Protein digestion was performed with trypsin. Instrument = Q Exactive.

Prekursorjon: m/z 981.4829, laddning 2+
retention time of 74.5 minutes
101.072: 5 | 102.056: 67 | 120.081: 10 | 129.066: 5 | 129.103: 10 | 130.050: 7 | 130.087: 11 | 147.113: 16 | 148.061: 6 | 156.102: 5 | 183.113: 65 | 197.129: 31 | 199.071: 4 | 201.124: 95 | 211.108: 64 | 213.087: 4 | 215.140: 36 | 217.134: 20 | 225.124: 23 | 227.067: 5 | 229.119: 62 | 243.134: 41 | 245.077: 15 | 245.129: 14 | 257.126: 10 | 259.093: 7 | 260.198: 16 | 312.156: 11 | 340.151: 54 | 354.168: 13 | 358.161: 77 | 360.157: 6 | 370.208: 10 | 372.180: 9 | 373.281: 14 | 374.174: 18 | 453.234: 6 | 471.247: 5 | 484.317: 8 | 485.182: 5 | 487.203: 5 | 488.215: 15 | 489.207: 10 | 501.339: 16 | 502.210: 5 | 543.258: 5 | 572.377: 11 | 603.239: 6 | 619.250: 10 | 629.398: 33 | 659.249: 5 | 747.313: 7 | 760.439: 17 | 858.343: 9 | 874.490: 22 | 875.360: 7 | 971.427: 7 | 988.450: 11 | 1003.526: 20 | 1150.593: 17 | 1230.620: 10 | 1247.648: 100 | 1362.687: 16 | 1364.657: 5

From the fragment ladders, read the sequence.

Precursor: m/z 981.4829; charge: 2+; neutral mass: 1960.951 Da.

We read the y series from the C-terminus, starting from water plus a proton (19.018):
y1 147.113: +128.095 = K
y2 260.198: +113.085 = L/I
y3 373.281: +113.083 = L/I
y4 501.339: +128.058 = Q
y5 572.377: +71.038 = A
y6 629.398: +57.021 = G
y7 760.439: +131.041 = M
y8 874.490: +114.051 = N
y9 1003.526: +129.036 = E
y10 1150.593: +147.067 = F
y11 1247.648: +97.055 = P
y12 1362.687: +115.039 = D
From the last y ion to the whole peptide (MH+): 599.27 = a gap of unknown composition

b series read N-terminus first; origin at a proton (1.007):
b2 229.119: +228.112 = a mass that would fit D + L/I, or E + V, or M + P
b3 358.161: +129.042 = E
b4 471.247: +113.086 = L/I

Joining the ladders at b 471.247 and y 1362.687: 129.03 = E

That gives <gap 228.112>ELEDPFENMGAQLLK; these steps do not settle the rest. Read L as L or I.

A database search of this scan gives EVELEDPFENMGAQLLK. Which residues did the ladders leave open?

228.112 Da is EV, whose residues add up to 228.111.
The whole peptide comes to 1960.945 Da, against 1960.951 measured.

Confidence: 0.99
Annotation: immonium Q (101.072), a1 (102.056), immonium F (120.081), int. GA (129.066), y1-H2O (129.103), y1-NH3 (130.087), y1 (147.113), a2 (201.124), b2-H2O (211.108), int. DP (213.087), int. EL-CO (215.140), int. PF-CO (217.134), int. EL-H2O (225.124), int. ED-H2O (227.067), b2 (229.119), int. EL (243.134), int. ED (245.077), int. PF (245.129), int. GAQ (257.126), y2 (260.198), b3-H2O (340.151), int. ELE-H2O (354.168), b3 (358.161), int. DPF (360.157), int. GAQL (370.208), int. ELE (372.180), y3 (373.281), int. PFE (374.174), b4-H2O (453.234), b4 (471.247), y4-NH3 (484.317), int. ELED (487.203), int. PFEN (488.215), y4 (501.339), y5 (572.377), y6 (629.398), y7 (760.439), y8 (874.490), y9 (1003.526), y10 (1150.593), y11-NH3 (1230.620), y11 (1247.648), y12 (1362.687)